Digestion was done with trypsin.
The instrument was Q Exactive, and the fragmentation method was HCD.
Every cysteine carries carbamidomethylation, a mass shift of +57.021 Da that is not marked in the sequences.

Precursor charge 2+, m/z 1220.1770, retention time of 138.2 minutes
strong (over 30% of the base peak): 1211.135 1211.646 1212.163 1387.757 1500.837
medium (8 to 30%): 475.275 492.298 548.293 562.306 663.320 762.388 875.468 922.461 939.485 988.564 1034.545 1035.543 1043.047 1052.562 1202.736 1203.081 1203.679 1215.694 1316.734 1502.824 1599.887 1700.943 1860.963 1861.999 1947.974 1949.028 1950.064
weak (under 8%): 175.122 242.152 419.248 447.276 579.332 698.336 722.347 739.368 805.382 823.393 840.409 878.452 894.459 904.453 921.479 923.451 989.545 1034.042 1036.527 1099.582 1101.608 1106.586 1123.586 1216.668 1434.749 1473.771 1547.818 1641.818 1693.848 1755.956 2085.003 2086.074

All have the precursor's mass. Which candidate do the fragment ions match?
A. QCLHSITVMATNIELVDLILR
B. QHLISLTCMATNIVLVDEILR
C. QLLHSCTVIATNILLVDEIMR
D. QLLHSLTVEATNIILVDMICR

Candidate C. The number of matched b and y ions is 7 for A, 4 for B, 25 for C and 8 for D.

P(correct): 0.99
Fragment matches:
y1: 175.122
b2: 242.152
y3: 419.248
b4-17: 475.275
b4: 492.298
y4: 548.293
b10^2: 562.306
b5: 579.332
y5: 663.320
b6-17: 722.347
b6: 739.368
y6: 762.388
b7-17: 823.393
b7: 840.409
y7: 875.468
b8-18: 921.479
b8-17: 922.461
b8: 939.485
y8: 988.564
y18-18^2: 1034.042
b9-18: 1034.545
b9-17: 1035.543
y18^2: 1043.047
b9: 1052.562
y19^2: 1099.582
b10-17: 1106.586
b10: 1123.586
parent-18^2: 1211.135
parent-17^2: 1211.646
y10: 1215.694
y11: 1316.734
y12: 1387.757
b13-17: 1434.749
y13: 1500.837
b14-17: 1547.818
y14: 1599.887
y15: 1700.943
y16: 1860.963